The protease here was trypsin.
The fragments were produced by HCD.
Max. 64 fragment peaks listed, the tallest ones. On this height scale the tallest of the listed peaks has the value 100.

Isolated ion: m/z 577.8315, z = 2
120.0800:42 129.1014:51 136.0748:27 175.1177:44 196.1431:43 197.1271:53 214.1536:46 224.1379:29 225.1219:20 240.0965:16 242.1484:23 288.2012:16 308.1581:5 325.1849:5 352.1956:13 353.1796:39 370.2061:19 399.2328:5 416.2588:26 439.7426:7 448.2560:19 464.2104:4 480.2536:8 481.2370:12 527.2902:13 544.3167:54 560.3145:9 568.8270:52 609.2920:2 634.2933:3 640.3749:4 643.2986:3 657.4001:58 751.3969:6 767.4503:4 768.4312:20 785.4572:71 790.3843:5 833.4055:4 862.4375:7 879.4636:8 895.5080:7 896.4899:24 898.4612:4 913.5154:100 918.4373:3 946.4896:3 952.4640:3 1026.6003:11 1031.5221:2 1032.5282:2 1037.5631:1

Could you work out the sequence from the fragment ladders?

The precursor ion at m/z 577.8315 carries charge 2+, so its neutral mass is 1153.648 Da.

y series | from C-terminus | start H2O + H+ (19.018):
y1 175.1177: +156.0999 = R
y2 288.2012: +113.0835 = L/I
y3 416.2588: +128.0576 = Q
y4 544.3167: +128.0579 = Q
y5 657.4001: +113.0834 = L/I
y6 785.4572: +128.0571 = Q
y7 913.5154: +128.0582 = Q
y8 1026.6003: +113.0849 = L/I
Step from the final y ion to the whole peptide (MH+): 128.06 = Q

b-ion ladder, read starting at the N-terminus, from a single proton (1.007):
b2 242.1484: +241.1411 = possibly L/I + Q (order not shown)
b3 370.2061: +128.0577 = Q

Peptide: QLQQLQQLR | calculated mass: 1153.657 Da. The steps do not tell L from I, so the letters chosen there are not shown by the ladders.

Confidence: very high
Fragment matches: 175.1177 [y1] | 214.1536 [a2] | 224.1379 [b2-H2O] | 225.1219 [b2-NH3] | 242.1484 [b2] | 288.2012 [y2] | 352.1956 [b3-H2O] | 353.1796 [b3-NH3] | 370.2061 [b3] | 399.2328 [y3-NH3] | 416.2588 [y3] | 480.2536 [b4-H2O] | 481.2370 [b4-NH3] | 527.2902 [y4-NH3] | 544.3167 [y4] | 568.8270 [precursor-H2O^2] | 640.3749 [y5-NH3] | 657.4001 [y5] | 768.4312 [y6-NH3] | 785.4572 [y6] | 896.4899 [y7-NH3] | 913.5154 [y7] | 1026.6003 [y8]